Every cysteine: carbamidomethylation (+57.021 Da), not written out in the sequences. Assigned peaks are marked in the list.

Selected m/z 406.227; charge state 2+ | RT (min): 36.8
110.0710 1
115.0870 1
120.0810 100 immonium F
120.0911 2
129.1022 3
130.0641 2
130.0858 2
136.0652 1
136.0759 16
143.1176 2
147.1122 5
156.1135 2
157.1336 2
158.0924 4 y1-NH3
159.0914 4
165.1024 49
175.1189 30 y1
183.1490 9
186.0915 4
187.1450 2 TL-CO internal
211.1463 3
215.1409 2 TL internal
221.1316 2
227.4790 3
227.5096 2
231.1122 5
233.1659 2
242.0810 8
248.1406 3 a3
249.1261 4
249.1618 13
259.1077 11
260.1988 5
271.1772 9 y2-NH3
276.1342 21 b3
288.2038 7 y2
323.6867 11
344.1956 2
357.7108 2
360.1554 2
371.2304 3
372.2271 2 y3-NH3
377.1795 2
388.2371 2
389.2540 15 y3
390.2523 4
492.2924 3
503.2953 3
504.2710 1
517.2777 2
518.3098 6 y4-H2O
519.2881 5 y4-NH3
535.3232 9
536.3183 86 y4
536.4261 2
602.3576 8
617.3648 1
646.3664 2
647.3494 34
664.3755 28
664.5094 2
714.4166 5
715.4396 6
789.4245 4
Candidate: AFGFTLR
Match confidence: likely, 70%
Close rivals: FAGFTLR - long shot, 15%
Precursor neutral mass: 810.439 Da

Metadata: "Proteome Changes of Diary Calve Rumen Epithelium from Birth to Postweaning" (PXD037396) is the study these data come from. The sample is from Bos taurus. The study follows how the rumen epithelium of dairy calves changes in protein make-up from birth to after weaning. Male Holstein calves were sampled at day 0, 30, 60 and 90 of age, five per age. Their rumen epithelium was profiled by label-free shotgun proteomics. The sample: strain: Holstein; material: rumen epithelium. Enzyme: trypsin. Fragmentation by HCD; spectra measured on Q Exactive HF.